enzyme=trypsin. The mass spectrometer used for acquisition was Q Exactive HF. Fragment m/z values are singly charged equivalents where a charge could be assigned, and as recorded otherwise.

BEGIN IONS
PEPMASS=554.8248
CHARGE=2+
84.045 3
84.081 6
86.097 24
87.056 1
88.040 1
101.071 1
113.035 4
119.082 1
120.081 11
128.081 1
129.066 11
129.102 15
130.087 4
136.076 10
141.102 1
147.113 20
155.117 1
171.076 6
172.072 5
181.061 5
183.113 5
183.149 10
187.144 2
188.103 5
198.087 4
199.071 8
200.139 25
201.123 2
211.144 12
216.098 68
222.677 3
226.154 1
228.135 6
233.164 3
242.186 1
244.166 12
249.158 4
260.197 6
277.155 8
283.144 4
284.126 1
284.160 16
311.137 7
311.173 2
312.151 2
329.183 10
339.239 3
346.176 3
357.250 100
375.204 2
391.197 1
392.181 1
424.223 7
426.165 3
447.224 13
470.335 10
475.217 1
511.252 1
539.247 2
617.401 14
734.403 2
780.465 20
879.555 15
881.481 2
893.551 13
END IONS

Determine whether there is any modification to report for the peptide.
No.

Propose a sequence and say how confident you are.
TNLYFIPLK
Chance of being right: 0.99

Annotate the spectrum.
147.113 (y1); 260.197 (y2); 357.250 (y3); 470.335 (y4); 617.401 (y5); 780.465 (y6); 893.551 (y7); 216.098 (b2); 329.183 (b3); 129.102 (y1-H2O); 130.087 (y1-NH3); 242.186 (y2-H2O); 339.239 (y3-H2O); 198.087 (b2-H2O); 199.071 (b2-NH3); 311.173 (b3-H2O); 475.217 (b4-NH3); 188.103 (a2); 183.149 (int. IP-CO); 200.139 (int. NL-CO); 211.144 (int. IP); 228.135 (int. NL); 249.158 (int. LY-CO); 277.155 (int. LY); 283.144 (int. YF-CO); 311.137 (int. YF); 391.197 (int. NLY); 424.223 (int. LYF); 84.081 (imm. K-NH3); 86.097 (imm. L/I); 87.056 (imm. N); 120.081 (imm. F); 136.076 (imm. Y)

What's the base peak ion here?
The signal at m/z 357.250 is annotated y3: the last 3 residues (PLK), charge 1+.